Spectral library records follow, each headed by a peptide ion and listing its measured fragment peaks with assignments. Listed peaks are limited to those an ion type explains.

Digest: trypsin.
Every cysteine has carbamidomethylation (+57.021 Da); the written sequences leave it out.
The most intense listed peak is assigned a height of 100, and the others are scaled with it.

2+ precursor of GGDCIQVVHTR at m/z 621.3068
86.10 48 imm. L/I
110.07 14 imm. H
133.04 23 imm. C(cam)
175.12 16 y1
230.08 16 b3
276.17 19 y2
362.11 11 a4
390.11 14 b4
413.23 59 y3
512.29 63 y4
611.36 50 y5
739.42 100 y6
852.51 41 y7
Reliability: high, 99%